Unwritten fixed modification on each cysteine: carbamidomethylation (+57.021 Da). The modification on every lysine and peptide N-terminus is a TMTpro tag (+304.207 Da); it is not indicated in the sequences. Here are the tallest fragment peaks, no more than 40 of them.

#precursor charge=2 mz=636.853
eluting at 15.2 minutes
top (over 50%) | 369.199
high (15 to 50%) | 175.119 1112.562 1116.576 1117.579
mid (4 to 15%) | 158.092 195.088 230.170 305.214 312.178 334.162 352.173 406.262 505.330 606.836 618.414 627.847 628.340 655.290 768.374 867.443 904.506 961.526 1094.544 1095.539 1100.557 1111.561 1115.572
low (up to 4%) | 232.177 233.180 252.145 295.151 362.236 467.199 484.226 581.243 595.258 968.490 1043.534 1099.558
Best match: TVLGNDGHR
ID confidence: very strong
Modified residues: only the fixed ones; Molecular formula: C47[13C]7H90N16[15N]2O17; Calculated monoisotopic mass: 1271.6907 Da; Cleavages seen: 7 of 8; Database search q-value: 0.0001; Precursor neutral mass: 1271.691 Da; Residues the ladder does not order: G4-N5
Marked peaks:
m/z 175.12: y1 +R
m/z 312.18: y2 +H
m/z 369.20: y3 +G
m/z 484.23: y4 +D
m/z 655.29: y6 +GN
m/z 768.37: y7 +L
m/z 867.44: y8 +V
m/z 406.26: b1 +T
m/z 505.33: b2 +V
m/z 618.41: b3 +L
m/z 904.51: b6 +GND
m/z 961.53: b7 +G
m/z 158.09: y1-NH3
m/z 295.15: y2-NH3
m/z 352.17: y3-NH3
m/z 467.20: y4-NH3
m/z 581.24: y5-NH3
m/z 627.85: p-H2O++
m/z 628.34: p-NH3++
m/z 195.09: internal GH
m/z 305.21: tag ion

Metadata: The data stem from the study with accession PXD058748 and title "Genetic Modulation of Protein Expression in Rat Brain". The analysed material came from Rattus norvegicus. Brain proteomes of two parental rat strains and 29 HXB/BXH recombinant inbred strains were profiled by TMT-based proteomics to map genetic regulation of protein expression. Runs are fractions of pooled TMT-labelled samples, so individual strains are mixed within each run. Digestion enzyme: trypsin. Acquisition details: instrument Orbitrap Fusion, fragmentation HCD.